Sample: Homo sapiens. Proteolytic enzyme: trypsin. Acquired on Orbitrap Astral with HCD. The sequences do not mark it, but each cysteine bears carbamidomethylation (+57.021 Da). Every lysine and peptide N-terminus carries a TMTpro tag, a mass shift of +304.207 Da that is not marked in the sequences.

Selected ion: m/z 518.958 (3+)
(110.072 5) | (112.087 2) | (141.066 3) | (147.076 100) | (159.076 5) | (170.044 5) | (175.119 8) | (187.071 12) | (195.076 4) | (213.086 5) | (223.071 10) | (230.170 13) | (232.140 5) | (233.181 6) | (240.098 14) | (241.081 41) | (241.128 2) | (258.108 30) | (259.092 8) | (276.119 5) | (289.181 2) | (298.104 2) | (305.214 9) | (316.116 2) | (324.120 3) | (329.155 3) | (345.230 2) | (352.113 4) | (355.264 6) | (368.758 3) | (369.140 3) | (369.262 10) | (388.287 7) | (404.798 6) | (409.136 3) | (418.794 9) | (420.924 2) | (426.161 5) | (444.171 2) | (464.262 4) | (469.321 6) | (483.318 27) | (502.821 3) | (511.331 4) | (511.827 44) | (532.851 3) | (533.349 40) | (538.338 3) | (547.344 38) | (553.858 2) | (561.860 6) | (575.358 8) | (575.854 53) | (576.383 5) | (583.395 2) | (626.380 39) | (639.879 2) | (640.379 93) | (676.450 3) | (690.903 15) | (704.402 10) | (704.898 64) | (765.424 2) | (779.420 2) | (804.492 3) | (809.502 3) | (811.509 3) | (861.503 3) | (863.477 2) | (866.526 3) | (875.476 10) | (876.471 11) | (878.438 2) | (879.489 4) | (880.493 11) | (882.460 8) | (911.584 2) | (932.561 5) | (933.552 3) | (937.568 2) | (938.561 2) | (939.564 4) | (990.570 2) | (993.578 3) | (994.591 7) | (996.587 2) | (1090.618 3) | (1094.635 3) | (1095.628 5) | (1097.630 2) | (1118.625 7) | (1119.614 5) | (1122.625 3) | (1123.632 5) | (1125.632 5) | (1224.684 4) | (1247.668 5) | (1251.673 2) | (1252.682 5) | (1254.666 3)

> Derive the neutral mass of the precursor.
With 1.00728 as the proton mass, (m/z − 1.00728) × 3 = 1553.852 Da.

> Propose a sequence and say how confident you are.
KVEGAGEEQ
ID confidence: 0.99

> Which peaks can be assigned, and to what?
147.076	y1 +Q
276.119	y2 +E
369.262	b1^2+ +K
418.794	b2^2+ +V
483.318	b3^2+ +E
511.827	b4^2+ +G
547.344	b5^2+ +A
575.854	b6^2+ +G
640.379	b7^2+ +E
704.898	b8^2+ +E
258.108	y2-18
259.092	y2-17
444.171	y4-18
502.821	b4-18^2+
538.338	b5-18^2+
159.076	int(EG-28)
187.071	int(EG)
298.104	int(GEE-18)
316.116	int(GEE)
305.214	cleaved tag

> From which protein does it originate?
Neurofilament light polypeptide (NEFL, P07196), residues 529 to 537.